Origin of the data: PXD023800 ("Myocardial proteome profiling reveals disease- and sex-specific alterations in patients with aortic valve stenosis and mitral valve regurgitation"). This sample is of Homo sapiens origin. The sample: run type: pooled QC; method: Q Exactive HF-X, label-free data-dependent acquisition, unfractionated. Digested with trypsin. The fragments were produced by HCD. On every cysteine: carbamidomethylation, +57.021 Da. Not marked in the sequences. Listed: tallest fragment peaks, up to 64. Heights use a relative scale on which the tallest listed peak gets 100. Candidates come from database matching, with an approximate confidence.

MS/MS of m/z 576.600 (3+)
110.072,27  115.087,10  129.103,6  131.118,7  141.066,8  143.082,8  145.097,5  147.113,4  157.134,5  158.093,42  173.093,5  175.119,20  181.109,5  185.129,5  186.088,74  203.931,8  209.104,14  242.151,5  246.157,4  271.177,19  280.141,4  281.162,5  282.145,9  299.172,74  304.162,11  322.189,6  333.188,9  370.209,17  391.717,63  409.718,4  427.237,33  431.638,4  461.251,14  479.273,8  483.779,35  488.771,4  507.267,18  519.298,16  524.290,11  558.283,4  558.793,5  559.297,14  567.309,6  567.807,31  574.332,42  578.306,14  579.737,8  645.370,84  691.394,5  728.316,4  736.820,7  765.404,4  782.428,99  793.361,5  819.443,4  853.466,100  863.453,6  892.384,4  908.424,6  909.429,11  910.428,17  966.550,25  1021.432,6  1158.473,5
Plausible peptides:
  AALNTVHEAN[Deamidated]GTEDER (0.30)
Interpreted peaks:
m/z 110.072: Imm-H
m/z 115.087: a2
m/z 143.082: b2
m/z 158.093: y1-NH3
m/z 175.119: y1
m/z 304.162: y2
m/z 370.209: b4
m/z 579.737: y10²⁺
m/z 736.820: y13²⁺
m/z 793.361: y14²⁺
m/z 1158.473: y10